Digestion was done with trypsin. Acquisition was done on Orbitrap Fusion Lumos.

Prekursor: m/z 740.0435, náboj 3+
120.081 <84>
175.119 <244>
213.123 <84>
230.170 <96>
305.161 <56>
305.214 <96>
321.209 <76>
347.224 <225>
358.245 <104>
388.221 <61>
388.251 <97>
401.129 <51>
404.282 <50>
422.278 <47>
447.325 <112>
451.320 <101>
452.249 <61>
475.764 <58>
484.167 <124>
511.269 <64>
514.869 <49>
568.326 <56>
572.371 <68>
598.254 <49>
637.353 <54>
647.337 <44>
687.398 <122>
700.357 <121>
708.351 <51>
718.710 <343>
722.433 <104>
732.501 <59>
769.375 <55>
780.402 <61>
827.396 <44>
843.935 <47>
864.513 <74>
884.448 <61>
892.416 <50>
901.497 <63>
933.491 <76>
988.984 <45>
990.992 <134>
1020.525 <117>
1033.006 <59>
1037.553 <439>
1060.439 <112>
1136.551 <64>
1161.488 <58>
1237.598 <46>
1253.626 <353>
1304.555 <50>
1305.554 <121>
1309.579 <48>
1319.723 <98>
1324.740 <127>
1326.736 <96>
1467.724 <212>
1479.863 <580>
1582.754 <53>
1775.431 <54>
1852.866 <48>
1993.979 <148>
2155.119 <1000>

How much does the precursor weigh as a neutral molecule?
(m/z − 1.00728) × 3 = 2217.109 Da.

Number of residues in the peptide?
16 residues in total.

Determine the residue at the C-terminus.
Residue: arginine (R).

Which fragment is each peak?
120.081 (F immonium); 175.119 (y1+); 305.161 (y2-NH3+); 305.214 (tag ion); 452.249 (b1+); 475.764 (y7++); 568.326 (y4+); 572.371 (b3-CH4SO+); 687.398 (b4-CH4SO+); 718.710 (parent-CH4SO+++); 827.396 (y14++); 901.497 (b6-CH4SO+); 933.491 (y7-NH3+); 1020.525 (y8-NH3+); 1037.553 (y8+); 1253.626 (y10+); 1467.724 (y12+); 1582.754 (y13+)

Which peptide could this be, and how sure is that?
1) [TMTpro]-M[Oxidation]IADVDTDSPREVFFR, probability 99%

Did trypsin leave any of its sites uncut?
Missed cleavages: 1; C-terminal to R11.

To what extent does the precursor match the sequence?
The error is +1.2 ppm, given a calculated m/z of 740.0426.

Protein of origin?
Apoptosis regulator BAX (Bax, Q07813), residues 79 to 94.